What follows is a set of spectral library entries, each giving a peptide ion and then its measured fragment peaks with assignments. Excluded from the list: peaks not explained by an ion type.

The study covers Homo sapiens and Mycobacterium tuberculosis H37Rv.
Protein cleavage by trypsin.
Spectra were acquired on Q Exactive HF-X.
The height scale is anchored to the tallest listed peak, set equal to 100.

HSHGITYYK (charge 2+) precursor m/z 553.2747
110.072:100% [H immonium] 129.102:67% [y1-H2O] 130.086:36% [y1-NH3] 136.076:62% [Y immonium] 147.113:54% [y1]
197.103:9% [a2] 225.098:46% [b2] 308.154:10% [b6-H2O^2] 310.176:26% [y2] 441.228:9% [y7^2]
544.269:15% [prec-H2O^2] 574.286:11% [y4] 615.299:12% [b6-H2O] 744.393:20% [y6] 778.364:16% [b7-H2O]
796.376:14% [b7] 881.455:25% [y7] 968.484:17% [y8]
Est. probability: 99%

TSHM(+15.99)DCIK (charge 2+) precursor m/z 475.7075
110.072:51% [H immonium] 129.103:100% [y1-H2O] 130.087:62% [y1-NH3] 147.113:90% [y1] 161.093:33% [a2]
189.088:18% [b2] 308.137:14% [b3-H2O] 326.147:14% [b3] 349.669:80% [y6-CH4SO^2] 363.208:16% [y3]
381.668:59% [y6^2] 393.185:32% [y7-CH4SO^2] 425.184:31% [y7^2] 443.710:30% [prec-CH4SO^2] 478.234:11% [y4]
503.139:8% [internal HM(+15.99)DC] 561.271:35% [y5-CH4SO] 625.271:22% [y5] 627.221:12% [b6-CH4SO] 691.221:21% [b6]
698.330:26% [y6-CH4SO] 762.331:17% [y6]
Est. probability: 99%